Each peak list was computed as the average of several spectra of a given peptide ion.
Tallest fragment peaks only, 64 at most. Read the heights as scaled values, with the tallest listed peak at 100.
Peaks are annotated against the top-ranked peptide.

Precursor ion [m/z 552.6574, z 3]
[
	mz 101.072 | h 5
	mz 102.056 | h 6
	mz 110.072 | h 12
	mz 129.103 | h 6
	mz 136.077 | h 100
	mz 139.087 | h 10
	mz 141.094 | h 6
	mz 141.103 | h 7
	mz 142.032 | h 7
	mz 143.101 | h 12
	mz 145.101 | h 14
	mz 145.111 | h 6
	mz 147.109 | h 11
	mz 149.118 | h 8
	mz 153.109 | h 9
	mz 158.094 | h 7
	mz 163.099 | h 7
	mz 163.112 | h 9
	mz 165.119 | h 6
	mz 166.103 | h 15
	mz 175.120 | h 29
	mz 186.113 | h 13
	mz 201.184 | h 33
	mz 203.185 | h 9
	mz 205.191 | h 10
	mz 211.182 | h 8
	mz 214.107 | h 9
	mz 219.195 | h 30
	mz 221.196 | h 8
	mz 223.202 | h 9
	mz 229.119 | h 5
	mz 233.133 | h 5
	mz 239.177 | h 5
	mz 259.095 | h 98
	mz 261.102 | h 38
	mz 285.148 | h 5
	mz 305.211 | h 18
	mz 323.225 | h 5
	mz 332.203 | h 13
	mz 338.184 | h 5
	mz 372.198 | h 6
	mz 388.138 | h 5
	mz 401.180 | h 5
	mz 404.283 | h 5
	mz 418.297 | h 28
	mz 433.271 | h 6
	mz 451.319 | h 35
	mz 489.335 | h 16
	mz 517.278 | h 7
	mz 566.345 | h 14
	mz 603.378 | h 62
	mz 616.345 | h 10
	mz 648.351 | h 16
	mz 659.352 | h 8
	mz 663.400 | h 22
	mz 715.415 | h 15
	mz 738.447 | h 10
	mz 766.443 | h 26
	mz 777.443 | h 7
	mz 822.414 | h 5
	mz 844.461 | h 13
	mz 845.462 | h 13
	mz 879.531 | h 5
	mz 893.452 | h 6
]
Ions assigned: 451.319 = y1, 566.345 = y2, 663.400 = y3, 332.203 = y3++, 777.443 = y4, 418.297 = b1, 489.335 = b2, 603.378 = b3, 766.443 = b4, 879.531 = b5, 738.447 = a4, 136.077 = immonium Y, 305.211 = whole tag
Best match: [iTRAQ8plex]-LANYLNPDK[iTRAQ8plex]
Estimated confidence: confident, 99%
Other contenders: none close
Modified residues: an iTRAQ 8-plex tag on the N-terminus and an iTRAQ 8-plex tag on K9
Chemical formula: C61[13C]14H122N18[15N]2O21
Monoisotopic mass: 1654.9504 Da
Explained intensity: 37%
Bond coverage: 8 of 8
Species: Escherichia coli

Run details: The sample was prepared from Escherichia coli. Tandem mass spectra were obtained by HCD.